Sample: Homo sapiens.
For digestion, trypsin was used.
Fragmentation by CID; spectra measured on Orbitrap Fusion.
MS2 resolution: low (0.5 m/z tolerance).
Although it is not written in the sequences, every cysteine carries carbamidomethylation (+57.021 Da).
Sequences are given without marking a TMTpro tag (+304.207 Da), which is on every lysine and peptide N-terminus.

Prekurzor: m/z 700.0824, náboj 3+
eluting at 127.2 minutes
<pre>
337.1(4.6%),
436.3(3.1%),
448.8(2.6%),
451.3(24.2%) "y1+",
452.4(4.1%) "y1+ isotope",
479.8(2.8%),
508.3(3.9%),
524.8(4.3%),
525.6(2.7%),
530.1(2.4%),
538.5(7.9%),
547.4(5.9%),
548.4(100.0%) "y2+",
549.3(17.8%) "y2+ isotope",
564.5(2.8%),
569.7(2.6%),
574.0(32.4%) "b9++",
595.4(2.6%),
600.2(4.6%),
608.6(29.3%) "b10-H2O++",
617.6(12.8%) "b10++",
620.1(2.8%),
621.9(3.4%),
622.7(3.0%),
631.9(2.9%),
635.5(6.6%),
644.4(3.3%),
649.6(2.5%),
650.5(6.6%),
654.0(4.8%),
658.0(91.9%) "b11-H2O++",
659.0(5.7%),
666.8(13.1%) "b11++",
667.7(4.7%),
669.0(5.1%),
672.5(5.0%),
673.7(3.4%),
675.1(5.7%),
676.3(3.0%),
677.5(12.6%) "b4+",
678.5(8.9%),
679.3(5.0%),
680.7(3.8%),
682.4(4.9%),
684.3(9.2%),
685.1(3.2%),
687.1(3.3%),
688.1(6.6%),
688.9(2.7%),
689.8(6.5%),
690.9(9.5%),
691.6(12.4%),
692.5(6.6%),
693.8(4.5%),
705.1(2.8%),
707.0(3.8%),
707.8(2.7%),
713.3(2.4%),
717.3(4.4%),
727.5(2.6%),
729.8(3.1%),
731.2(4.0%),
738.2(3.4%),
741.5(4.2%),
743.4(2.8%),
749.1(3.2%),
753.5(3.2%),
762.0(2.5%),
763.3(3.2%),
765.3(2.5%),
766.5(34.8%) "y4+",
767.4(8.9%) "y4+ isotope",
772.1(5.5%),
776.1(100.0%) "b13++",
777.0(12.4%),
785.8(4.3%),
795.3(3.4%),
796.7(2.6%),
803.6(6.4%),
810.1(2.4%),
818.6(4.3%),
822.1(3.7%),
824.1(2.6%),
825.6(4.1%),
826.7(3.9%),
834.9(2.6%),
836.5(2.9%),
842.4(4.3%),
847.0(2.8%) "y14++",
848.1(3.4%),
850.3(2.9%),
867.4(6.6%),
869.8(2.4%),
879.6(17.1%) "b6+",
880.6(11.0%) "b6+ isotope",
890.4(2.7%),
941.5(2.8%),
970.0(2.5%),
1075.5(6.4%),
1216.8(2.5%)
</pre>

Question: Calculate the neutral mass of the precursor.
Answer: Result 2097.225 Da; calc: (m/z − 1.00728) × 3.

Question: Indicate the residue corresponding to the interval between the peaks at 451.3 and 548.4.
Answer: Observed difference: 97.1. Matching residue: proline (P). Residue mass: 97.1.

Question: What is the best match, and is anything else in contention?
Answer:
1) TTGITTPVASVAFPK | very strong

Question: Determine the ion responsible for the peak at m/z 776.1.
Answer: For m/z 776.1, the assignment is b13++: the first 13 residues (TTGITTPVASVAF), charge 2+.

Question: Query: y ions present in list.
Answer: y1, y2, y4 and y14.